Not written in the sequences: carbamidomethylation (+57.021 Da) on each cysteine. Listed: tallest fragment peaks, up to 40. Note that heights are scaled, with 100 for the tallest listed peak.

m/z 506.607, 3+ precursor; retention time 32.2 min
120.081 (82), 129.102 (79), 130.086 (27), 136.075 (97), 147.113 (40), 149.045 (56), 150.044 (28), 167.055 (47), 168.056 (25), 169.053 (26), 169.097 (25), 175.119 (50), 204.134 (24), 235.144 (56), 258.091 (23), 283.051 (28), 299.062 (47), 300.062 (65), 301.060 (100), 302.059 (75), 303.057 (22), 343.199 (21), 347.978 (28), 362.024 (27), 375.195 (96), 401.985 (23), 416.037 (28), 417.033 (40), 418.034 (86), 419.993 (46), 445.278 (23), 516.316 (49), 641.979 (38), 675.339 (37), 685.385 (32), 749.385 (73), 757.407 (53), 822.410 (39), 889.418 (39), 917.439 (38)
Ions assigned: 129.102 y1-H2O, 130.086 y1-NH3, 136.075 imm. Y, 147.113 y1, 204.134 y2, 445.278 y4, 516.316 y5, 889.418 b8
First choice: YRAPTGENLALQGK - 90%
Modified residues: none | Matched intensity: 21% | Cleavages seen: 5 of 13 | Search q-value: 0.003 | Precursor neutral mass: 1516.799 Da | Specificity: one end was not made by the enzyme | Order taken from the database: Y1-N8, L11-Q12

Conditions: Origin (species): Dicentrarchus labrax. Sample conditions: material: blood serum. The proteins underwent trypsin digestion. The instrument in this experiment was Orbitrap Exploris 480.